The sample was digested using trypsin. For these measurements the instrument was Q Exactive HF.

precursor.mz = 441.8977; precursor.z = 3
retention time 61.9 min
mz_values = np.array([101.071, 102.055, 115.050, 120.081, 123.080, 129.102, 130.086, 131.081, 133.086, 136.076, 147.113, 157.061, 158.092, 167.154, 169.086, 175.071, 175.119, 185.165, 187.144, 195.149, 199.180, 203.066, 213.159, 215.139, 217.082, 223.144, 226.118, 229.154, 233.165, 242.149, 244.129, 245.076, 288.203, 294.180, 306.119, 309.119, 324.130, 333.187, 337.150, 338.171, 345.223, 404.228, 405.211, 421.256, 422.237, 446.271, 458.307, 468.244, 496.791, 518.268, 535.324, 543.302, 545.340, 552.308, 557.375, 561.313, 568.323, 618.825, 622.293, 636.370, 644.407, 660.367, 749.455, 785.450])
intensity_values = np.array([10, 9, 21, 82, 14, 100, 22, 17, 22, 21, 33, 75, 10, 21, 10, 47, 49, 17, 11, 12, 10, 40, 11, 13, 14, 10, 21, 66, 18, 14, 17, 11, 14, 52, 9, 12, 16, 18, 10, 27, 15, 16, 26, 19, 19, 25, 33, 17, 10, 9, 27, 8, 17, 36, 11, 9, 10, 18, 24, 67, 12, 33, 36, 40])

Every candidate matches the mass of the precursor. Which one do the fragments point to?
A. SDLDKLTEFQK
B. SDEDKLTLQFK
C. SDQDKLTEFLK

Option B. Looking at matched b and y ions, we get 5 for A, 10 for B and 4 for C.

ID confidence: firm
Annotated peaks: 101.071 -> immonium Q | 102.055 -> immonium E | 120.081 -> immonium F | 129.102 -> y1-H2O | 130.086 -> y1-NH3 | 147.113 -> y1 | 175.071 -> a2 | 203.066 -> b2 | 294.180 -> y2 | 404.228 -> y3-H2O | 405.211 -> y3-NH3 | 422.237 -> y3 | 496.791 -> y8²⁺ | 535.324 -> y4 | 552.308 -> y9-H2O²⁺ | 561.313 -> y9²⁺ | 618.825 -> y10²⁺ | 636.370 -> y5 | 749.455 -> y6